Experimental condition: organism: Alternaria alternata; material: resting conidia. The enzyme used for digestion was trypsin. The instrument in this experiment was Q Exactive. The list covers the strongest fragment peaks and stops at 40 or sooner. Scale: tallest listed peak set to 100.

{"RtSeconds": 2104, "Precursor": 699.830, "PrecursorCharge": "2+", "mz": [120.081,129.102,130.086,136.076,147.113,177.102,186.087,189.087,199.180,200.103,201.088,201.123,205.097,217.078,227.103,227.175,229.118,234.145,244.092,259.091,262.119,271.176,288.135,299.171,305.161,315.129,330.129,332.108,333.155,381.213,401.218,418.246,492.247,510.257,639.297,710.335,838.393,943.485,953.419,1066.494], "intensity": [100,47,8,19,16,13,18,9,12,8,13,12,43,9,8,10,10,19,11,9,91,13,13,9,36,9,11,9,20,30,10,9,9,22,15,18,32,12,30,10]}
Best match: FGGALDGAAEEFSK
Match probability: 99%
Modifications: none | Molecular formula: C62H91N15O22 | Theoretical neutral mass: 1397.6463 Da | Cleavages seen: 11 of 13 | From protein: ATP citrate synthase (AA0117_g248, A0A177DSC4) | Precursor neutral mass: 1397.645 Da | Order not shown by the fragments: F1-G2, G7-A8
Annotation:
120.081,F immonium
129.102,y(1)-H2O
130.086,y(1)-NH3
147.113,y(1)
177.102,a(2)
186.087,internal GGA
200.103,internal GAA
201.088,internal AE
201.123,internal LD-CO
205.097,b(2)
229.118,internal LD
234.145,y(2)
244.092,internal DGA
259.091,internal EE
262.119,b(3)
299.171,internal GGAL
305.161,a(4)
315.129,internal DGAA
330.129,internal AEE
333.155,b(4)
381.213,y(3)
492.247,y(4)-H2O
510.257,y(4)
639.297,y(5)
710.335,y(6)
838.393,y(8)
953.419,y(9)